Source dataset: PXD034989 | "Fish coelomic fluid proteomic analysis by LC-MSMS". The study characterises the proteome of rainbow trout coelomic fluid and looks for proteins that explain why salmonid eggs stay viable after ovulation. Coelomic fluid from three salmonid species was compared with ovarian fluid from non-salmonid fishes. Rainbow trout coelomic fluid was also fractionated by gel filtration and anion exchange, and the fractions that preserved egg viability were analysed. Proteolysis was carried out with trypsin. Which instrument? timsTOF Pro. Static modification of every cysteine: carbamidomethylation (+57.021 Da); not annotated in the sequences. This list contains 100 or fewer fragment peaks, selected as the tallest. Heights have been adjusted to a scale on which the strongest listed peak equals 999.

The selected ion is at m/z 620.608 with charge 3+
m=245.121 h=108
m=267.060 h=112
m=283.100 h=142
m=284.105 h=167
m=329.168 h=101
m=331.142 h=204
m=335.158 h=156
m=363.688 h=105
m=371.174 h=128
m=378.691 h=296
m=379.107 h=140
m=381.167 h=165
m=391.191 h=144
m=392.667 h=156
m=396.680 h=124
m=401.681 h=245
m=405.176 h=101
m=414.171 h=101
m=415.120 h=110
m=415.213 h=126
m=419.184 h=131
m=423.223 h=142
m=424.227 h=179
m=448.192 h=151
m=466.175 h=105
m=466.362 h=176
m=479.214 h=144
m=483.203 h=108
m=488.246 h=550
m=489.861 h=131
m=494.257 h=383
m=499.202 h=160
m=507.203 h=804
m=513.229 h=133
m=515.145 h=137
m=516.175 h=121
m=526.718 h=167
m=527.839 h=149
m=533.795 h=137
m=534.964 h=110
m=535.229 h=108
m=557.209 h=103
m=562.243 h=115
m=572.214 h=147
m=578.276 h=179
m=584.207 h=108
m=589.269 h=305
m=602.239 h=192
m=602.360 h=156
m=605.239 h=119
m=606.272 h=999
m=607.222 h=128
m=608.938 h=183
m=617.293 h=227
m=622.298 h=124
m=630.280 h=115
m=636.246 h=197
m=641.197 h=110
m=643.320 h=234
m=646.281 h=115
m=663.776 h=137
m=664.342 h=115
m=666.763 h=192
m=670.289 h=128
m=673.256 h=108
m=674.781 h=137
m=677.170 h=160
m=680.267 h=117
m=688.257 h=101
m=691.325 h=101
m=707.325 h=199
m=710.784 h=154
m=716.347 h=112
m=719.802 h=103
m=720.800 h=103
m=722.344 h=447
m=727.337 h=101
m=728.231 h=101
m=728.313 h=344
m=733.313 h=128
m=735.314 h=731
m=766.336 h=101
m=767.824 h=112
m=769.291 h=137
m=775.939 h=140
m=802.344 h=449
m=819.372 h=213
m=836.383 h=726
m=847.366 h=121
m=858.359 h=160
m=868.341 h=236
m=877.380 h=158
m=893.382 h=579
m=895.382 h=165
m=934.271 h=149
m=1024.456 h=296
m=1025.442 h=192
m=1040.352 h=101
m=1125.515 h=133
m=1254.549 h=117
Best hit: KM[Oxidation]CAVETGMNNNAFEK
Confidence: 99%
Elemental formula: C75H122N22O27S3; Theoretical neutral mass: 1858.8012 Da; Share of listed intensity explained: 32%; Bond coverage: 9 of 15; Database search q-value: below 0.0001; Precursor neutral mass: 1858.802 Da; Order not shown by the fragments: K1-A4, F14-K16
Peak annotations: 331.142 [internal CAV], 379.107 [internal M[Oxidation]CA], 414.171 [internal NNNA], 423.223 [y3], 494.257 [y4], 507.203 [b4], 578.276 [a5], 606.272 [b5], 674.781 [b12-H2O++], 710.784 [b13-NH3++], 722.344 [y6], 735.314 [b6], 836.383 [y7], 893.382 [b8], 1024.456 [y9], 1254.549 [y11]